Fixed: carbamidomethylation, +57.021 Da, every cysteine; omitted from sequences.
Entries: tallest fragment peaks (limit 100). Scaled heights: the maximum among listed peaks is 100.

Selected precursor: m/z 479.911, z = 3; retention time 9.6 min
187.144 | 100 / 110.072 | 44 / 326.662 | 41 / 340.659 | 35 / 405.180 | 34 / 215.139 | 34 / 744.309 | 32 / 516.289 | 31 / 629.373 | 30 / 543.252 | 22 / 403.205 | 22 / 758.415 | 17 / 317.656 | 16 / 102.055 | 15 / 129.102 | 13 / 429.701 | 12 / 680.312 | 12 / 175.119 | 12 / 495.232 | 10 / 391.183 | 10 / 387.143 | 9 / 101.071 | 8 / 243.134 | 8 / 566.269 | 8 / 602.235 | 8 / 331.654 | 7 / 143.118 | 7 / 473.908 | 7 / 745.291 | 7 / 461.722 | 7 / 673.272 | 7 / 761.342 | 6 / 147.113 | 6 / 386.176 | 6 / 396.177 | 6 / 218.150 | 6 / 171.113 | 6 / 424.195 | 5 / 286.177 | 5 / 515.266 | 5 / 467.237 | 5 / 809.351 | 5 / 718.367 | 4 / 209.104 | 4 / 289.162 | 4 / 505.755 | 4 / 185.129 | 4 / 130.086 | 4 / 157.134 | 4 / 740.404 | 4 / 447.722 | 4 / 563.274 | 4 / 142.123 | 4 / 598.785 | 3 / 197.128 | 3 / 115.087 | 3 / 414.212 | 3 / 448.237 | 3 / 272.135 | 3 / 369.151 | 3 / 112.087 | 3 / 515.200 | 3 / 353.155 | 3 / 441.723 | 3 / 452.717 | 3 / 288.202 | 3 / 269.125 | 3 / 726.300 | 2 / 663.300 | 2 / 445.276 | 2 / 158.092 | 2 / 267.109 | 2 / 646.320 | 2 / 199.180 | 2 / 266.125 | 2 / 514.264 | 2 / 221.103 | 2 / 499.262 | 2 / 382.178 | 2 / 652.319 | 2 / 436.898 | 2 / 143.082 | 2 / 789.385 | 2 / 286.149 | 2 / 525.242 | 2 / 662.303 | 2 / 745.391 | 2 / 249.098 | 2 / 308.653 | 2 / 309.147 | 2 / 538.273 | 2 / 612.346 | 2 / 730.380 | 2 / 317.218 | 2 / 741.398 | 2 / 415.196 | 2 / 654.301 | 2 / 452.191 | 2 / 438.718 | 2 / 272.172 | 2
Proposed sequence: ERQEHELINNR
Conf.: 99%
Other contenders: -
PTMs: none; Elemental formula: C58H96N22O21; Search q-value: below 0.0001; From protein: Cyclic nucleotide-binding domain protein (MXAN_6249, Q1CYZ5); Observed mass: 1436.711 Da
Peak labels:
101.071 imm. Q
102.055 a1
110.072 imm. H
112.087 imm. R-NH3
158.092 y1-NH3
175.119 y1
215.139 int(EL-CO)
243.134 int(EL)
249.098 int(EH-H2O)
267.109 int(EH)
269.125 b2-NH3
286.149 b2
289.162 y2
331.654 b5-H2O 2+
340.659 b5 2+
386.176 y3-NH3
396.177 b6-H2O 2+
403.205 y3
405.180 b6 2+
414.212 b3
436.898 y10 3+
448.237 y7 2+
452.717 b7-H2O 2+
461.722 b7 2+
473.908 precursor-H2O 3+
499.262 y4-NH3
516.289 y4
525.242 b4-H2O
543.252 b4
612.346 y5-NH3
629.373 y5
652.319 a5
662.303 b5-H2O
680.312 b5
740.404 y6-H2O
758.415 y6
809.351 b6

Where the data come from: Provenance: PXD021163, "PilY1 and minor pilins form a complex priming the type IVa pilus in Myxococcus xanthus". The analysed material came from Myxococcus xanthus DK 1622. Sample details: strain: DK1622 derivative. Protease used: trypsin. Spectra from Q Exactive.